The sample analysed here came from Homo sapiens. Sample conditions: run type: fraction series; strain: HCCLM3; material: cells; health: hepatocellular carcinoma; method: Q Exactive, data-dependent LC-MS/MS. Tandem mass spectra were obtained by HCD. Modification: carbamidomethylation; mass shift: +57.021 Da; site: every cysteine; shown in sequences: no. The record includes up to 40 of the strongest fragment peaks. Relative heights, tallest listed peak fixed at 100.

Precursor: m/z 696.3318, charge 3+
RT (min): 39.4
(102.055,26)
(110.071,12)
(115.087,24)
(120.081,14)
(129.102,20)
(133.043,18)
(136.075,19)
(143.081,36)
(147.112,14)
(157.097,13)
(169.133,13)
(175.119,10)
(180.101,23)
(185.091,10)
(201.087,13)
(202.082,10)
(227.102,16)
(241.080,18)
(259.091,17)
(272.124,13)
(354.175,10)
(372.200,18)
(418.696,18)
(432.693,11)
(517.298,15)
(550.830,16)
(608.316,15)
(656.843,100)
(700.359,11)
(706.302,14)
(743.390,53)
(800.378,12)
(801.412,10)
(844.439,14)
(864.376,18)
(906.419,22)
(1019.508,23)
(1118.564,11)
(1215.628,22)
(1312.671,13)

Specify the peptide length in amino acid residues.
Peptide length = 19 residues.

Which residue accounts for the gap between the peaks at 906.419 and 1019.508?
The difference is 113.089, which corresponds to leucine or isoleucine (L/I), residue mass 113.084.

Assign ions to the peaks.
- y(1)+ +R, 175.119
- y(5)+, 706.302
- y(7)+ +SL, 906.419
- y(8)+ +L, 1019.508
- y(9)+ +V, 1118.564
- y(10)+ +P, 1215.628
- y(10)++, 608.316
- y(11)+ +P, 1312.671
- y(11)++, 656.843
- y(12)++ +S, 700.359
- b(2)+ +AA, 143.081
- b(3)+ +E, 272.124
- a(2)+, 115.087
- int SP-CO, 157.097
- int SP, 185.091
- int AE, 201.087
- int EE-H2O, 241.080
- int EE, 259.091
- imm(E), 102.055
- imm(H), 110.071
- imm(F), 120.081
- imm(C(cam)), 133.043

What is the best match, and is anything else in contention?
AAEEEASSPPVLSLSHFCR - 0.99

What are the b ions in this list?
b2 and b3.

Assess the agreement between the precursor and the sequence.
Using the theoretical m/z of 696.3336, one obtains an error of -2.6 ppm.